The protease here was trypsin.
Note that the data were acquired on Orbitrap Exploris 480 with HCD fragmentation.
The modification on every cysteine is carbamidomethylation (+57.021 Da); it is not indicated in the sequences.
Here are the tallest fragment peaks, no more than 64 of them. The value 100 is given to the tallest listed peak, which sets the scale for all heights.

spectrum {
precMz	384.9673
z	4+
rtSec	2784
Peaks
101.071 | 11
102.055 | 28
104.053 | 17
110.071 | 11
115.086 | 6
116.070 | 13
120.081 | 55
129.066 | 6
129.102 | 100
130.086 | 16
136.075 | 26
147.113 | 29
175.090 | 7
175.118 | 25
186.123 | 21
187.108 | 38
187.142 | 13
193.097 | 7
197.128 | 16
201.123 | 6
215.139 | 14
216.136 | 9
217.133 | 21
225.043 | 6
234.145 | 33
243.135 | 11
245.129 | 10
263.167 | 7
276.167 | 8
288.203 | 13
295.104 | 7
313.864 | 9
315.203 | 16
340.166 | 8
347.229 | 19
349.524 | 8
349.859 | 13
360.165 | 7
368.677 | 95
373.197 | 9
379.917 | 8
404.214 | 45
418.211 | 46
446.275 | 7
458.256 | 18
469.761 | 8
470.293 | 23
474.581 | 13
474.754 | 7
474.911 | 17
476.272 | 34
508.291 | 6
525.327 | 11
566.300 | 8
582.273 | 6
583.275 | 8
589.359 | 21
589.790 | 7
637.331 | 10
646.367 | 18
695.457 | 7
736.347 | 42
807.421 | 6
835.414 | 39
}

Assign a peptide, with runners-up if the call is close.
{"RHQQEGVILELSK": "99%"}

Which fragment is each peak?
101.071 imm. Q | 102.055 imm. E | 110.071 imm. H | 129.102 y1-H2O+ | 130.086 y1-NH3+ | 147.113 y1+ | 201.123 int LS | 215.139 int LE-CO | 216.136 y2-H2O+ | 234.145 y2+ | 243.135 int LE | 340.166 b5++ | 347.229 y3+ | 360.165 b6-NH3++ | 368.677 b6++ | 404.214 b3-H2O+ | 418.211 b7++ | 458.256 y4-H2O+ | 474.754 b8++ | 476.272 y4+ | 589.359 y5+ | 736.347 b6+ | 807.421 a7+ | 835.414 b7+

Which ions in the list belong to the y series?
y1, y2, y3, y4 and y5.